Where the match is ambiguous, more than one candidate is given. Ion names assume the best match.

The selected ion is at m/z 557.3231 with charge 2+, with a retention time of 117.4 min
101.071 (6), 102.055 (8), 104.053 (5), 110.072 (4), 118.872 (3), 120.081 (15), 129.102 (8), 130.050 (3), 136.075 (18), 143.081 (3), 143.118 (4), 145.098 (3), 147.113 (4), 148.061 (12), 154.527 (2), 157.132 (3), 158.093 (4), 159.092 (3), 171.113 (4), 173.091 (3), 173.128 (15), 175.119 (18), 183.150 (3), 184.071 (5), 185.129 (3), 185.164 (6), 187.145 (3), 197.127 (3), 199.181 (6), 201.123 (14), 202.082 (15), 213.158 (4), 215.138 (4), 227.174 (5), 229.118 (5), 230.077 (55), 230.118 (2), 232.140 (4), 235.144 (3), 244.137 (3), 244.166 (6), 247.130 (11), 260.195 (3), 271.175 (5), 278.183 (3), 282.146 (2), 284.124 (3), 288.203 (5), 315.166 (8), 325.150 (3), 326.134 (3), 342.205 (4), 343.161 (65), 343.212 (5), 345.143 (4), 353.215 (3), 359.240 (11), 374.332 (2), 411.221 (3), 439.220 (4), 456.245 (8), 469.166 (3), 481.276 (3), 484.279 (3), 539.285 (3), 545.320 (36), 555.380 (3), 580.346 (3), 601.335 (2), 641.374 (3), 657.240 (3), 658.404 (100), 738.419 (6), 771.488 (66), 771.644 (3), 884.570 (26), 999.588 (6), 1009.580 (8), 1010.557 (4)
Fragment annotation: 175.119 (y1) | 288.203 (y2) | 359.240 (y3) | 545.320 (y4) | 658.404 (y5) | 771.488 (y6) | 884.570 (y7) | 230.077 (b2) | 343.161 (b3) | 456.245 (b4) | 158.093 (y1-NH3) | 271.175 (y2-NH3) | 641.374 (y5-NH3) | 325.150 (b3-H2O) | 326.134 (b3-NH3) | 439.220 (b4-NH3) | 202.082 (a2) | 315.166 (a3) | 157.132 (int. AL-CO) | 185.129 (int. AL) | 199.181 (int. LI-CO) | 201.123 (int. DL-CO) | 227.174 (int. LI) | 229.118 (int. DL) | 342.205 (int. DLI) | 159.092 (imm W)
Candidate: NDLILWALR, confident
PTMs: none; Elemental formula: C52H84N14O13; Monoisotopic mass: 1112.6342 Da; Precursor mass error: -2.3 ppm; Intensity explained: 65%; Backbone bonds with an ion: 7 of 8; Neutral mass: 1112.632 Da; Order not fixed by the main ion series: N1-D2

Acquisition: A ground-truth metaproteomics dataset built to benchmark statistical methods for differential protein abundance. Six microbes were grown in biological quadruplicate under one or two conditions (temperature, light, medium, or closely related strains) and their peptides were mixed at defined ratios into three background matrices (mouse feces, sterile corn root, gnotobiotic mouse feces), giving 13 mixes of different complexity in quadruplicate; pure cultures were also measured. The proteins had been digested by trypsin. The instrument was Orbitrap Exploris 480, and the fragmentation method was HCD.